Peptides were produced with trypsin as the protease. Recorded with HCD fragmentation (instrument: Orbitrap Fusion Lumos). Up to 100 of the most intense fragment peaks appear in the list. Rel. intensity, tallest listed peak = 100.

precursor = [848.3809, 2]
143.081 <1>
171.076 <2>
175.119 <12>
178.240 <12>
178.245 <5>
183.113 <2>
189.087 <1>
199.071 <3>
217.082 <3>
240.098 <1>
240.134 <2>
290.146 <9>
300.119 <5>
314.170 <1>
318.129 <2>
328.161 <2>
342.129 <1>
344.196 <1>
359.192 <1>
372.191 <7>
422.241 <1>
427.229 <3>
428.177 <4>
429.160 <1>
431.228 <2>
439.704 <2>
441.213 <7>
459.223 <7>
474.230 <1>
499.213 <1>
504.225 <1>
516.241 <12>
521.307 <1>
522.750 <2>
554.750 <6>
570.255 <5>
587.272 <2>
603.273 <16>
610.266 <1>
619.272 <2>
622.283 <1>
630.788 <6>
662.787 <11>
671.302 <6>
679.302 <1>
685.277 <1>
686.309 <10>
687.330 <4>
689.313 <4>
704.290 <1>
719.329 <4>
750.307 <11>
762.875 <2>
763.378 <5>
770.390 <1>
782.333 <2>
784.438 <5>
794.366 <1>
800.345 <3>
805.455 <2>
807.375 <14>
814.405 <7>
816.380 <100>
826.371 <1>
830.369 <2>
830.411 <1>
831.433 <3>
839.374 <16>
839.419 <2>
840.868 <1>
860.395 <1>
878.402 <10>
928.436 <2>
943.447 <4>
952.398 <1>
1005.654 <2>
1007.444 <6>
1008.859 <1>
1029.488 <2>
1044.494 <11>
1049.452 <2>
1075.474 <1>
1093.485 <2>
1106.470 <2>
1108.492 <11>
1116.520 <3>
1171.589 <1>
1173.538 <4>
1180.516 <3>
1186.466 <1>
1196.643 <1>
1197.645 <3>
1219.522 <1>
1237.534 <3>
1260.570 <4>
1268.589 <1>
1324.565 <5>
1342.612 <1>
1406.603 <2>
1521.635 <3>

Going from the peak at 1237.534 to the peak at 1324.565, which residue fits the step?
Difference 87.031, in line with serine (S) (residue mass 87.032).

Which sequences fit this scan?
[-17.0265]-QFLSETEKM[+15.9949]SPEDR
Confidence in the match: 0.99

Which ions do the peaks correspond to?
816.380 p-CH4SO 2+; 839.374 p-H2O 2+; 603.273 y5; 175.119 y1; 516.241 y4; 750.307 y6; 662.787 y11 2+; 1108.492 y9; 1044.494 y9-CH4SO; 878.402 y7; 686.309 y6-CH4SO; 290.146 y2; 372.191 b3; 441.213 b4-H2O; 814.405 y7-CH4SO; 459.223 b4; 630.788 y11-CH4SO 2+; 554.750 y9 2+; 1007.444 y8; 671.302 b6-H2O; 1324.565 y11; 300.119 internal SET-H2O; 570.255 b5-H2O; 943.447 y8-CH4SO; 689.313 b6; 687.330 y12-CH4SO 2+; 719.329 y12 2+; 1260.570 y11-CH4SO; 1173.538 y10-CH4SO; 217.082 internal SE; 199.071 internal SE-H2O; 1116.520 b10-CH4SO; 1521.635 b13; 1237.534 y10; 1180.516 b10; 800.345 b7-H2O; 439.704 y7 2+; 619.272 y10 2+; 431.228 a4; 1029.488 b9-CH4SO; 1406.603 b12; 1093.485 b9; 587.272 y10-CH4SO 2+; 318.129 internal SET; 522.750 y9-CH4SO 2+; 928.436 b8-H2O; 860.395 y7-H2O; 1342.612 b12-CH4SO; 429.160 internal SPED; 610.266 y10-H2O 2+; 359.192 internal TEK; 504.225 y8 2+; 344.196 a3; 1075.474 b9-H2O; 189.087 internal SE-CO; 342.129 internal PED; 499.213 y4-NH3; 1219.522 y10-H2O

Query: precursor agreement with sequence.
The computed m/z is 848.3802; the error is therefore +0.9 ppm.